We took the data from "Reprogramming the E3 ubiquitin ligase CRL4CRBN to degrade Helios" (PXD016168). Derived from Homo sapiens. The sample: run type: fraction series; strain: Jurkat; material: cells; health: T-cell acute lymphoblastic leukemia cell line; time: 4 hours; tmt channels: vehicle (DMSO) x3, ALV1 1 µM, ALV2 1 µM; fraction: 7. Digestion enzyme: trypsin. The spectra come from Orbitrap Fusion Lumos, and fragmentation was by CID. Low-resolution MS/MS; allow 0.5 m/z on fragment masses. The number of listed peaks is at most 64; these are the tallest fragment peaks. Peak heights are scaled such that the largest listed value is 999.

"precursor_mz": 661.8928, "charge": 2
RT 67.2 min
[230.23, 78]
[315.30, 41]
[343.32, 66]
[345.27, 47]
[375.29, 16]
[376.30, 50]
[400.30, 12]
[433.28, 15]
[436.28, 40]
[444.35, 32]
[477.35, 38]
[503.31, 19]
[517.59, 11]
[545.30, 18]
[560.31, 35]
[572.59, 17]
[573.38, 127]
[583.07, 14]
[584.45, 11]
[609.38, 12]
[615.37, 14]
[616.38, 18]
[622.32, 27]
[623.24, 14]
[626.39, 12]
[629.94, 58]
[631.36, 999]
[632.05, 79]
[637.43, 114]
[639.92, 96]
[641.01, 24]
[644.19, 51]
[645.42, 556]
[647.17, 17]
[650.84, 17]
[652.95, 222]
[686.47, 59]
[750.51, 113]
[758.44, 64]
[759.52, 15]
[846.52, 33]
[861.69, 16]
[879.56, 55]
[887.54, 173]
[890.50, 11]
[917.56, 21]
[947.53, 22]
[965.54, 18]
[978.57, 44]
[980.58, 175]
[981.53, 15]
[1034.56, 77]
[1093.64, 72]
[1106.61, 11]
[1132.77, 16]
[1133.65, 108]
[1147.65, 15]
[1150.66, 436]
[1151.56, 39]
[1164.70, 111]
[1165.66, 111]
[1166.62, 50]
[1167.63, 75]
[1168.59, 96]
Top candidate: (+229.16)-LTEIC(+57.02)TK(+229.16)
Chance of being right: 99%
Mods: a TMT 6/10/11-plex tag on the N-terminus, carbamidomethylation on C5 and a TMT 6/10/11-plex tag on K7
Formula: C52[13C]8H105N11[15N]2O17S
Precursor error: +2.2 ppm
Explained intensity: 23%
Backbone bonds with an ion: 6 of 6
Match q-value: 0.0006
Identified fragments: 315.30 a(1); 343.32 b(1); 376.30 y(1); 444.35 b(2); 477.35 y(2); 573.38 b(3); 637.43 y(3); 652.95 precursor-H2O^2; 686.47 b(4); 750.51 y(4); 846.52 b(5); 879.56 y(5); 947.53 b(6); 980.58 y(6); 981.53 y(6) isotope